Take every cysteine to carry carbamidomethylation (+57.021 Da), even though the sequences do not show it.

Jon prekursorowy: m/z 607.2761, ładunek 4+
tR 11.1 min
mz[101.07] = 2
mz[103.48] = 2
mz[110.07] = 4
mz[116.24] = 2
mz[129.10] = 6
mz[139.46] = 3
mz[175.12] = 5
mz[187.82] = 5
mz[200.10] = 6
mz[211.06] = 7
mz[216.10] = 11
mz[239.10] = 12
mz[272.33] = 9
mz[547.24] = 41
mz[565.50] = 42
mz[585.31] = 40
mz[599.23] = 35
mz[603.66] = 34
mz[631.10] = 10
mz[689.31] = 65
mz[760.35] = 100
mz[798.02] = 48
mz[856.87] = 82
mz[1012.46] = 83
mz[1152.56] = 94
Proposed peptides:
1. TNQELQAQEDKEHDAAAENER	90%
Modified residues: none; Monoisotopic mass: 2425.0742 Da; Protein: Kinesin-like protein FLA10 (FLA10, P46869); Location: 664-684; Precursor neutral mass: 2425.075 Da; Residues the ladder does not order: T1-N2, Q3-Q6, A7-E12, H13-D14, E18-E20
Annotated peaks:
101.07  Imm-Q
110.07  Imm-H
175.12  y1
200.10  QA internal
216.10  b2
547.24  y4
689.31  y6
760.35  y7
856.87  y15 2+
1012.46  y9

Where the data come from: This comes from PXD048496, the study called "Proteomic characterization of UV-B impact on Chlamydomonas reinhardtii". Source organism: Chlamydomonas reinhardtii. Proteins were cut into peptides with trypsin. Instrument for these spectra: Q Exactive HF.